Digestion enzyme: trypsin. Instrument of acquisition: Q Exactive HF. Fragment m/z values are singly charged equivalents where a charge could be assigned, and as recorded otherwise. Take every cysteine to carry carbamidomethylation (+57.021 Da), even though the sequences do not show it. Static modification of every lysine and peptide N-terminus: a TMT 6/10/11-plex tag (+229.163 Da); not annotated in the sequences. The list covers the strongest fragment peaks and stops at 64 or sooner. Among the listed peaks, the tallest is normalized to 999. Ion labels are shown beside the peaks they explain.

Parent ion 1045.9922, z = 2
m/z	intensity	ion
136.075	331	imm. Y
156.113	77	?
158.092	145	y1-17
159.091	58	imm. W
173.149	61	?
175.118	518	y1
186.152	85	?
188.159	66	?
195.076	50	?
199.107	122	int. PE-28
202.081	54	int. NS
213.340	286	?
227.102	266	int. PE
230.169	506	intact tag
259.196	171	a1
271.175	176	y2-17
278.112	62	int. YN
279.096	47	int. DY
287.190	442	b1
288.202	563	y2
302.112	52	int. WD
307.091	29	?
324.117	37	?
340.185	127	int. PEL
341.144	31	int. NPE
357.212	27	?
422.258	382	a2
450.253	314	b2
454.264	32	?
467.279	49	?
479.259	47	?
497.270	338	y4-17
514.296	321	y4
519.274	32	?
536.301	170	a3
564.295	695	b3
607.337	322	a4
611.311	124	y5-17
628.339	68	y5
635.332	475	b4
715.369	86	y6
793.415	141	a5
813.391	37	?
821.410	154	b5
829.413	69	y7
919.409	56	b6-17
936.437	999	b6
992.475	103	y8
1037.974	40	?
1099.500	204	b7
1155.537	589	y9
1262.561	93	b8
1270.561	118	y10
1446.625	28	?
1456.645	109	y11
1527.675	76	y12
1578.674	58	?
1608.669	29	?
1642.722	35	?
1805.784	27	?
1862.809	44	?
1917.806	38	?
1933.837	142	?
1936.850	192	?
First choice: GYNAWDYYNSNPELR (firm, 99%)
Modifications: only the fixed ones
Chemical formula: C92[13C]4H132N23[15N]O29
Precursor error: +0.1 ppm
Intensity explained: 86%